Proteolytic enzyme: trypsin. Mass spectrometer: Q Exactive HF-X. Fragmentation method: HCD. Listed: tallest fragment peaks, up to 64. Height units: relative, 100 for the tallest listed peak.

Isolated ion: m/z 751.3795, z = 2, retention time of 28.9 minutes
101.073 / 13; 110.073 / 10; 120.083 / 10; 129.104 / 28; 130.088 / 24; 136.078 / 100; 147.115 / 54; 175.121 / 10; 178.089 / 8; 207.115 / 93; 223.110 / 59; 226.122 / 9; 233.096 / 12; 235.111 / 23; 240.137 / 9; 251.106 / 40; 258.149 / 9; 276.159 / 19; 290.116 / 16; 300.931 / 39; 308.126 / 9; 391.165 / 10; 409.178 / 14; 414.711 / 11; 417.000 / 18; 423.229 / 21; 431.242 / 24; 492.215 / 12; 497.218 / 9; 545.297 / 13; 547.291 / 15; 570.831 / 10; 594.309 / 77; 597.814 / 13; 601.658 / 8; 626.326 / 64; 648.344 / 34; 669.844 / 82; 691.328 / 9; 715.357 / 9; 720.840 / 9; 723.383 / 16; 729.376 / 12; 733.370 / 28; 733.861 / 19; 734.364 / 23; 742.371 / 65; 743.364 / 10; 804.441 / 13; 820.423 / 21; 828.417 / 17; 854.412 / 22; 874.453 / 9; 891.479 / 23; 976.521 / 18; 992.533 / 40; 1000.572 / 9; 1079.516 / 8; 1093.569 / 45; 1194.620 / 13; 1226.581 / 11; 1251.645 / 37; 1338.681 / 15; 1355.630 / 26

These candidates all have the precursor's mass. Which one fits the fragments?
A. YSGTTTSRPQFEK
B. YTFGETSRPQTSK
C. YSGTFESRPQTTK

Best fit: A
b and y ions matched: 22 for A, 4 for B and 13 for C.

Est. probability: 99%
Identified fragments: 101.07: imm Q, 120.08: imm F, 129.10: y1-H2O, 130.09: y1-NH3, 136.08: imm Y, 147.12: y1, 223.11: a2, 226.12: int(PQ), 233.10: b2-H2O, 251.11: b2, 258.15: y2-H2O, 276.16: y2, 290.12: b3-H2O, 308.13: b3, 391.17: b4-H2O, 409.18: b4, 423.23: y3, 492.22: b5-H2O, 547.29: y9²⁺, 597.81: y10²⁺, 626.33: y11²⁺, 648.34: y5, 669.84: y12²⁺, 742.37: p-H2O²⁺, 804.44: y6, 854.41: b8, 874.45: y7-NH3, 891.48: y7, 992.53: y8, 1079.52: b10, 1093.57: y9, 1194.62: y10, 1226.58: b11, 1251.65: y11, 1338.68: y12, 1355.63: b12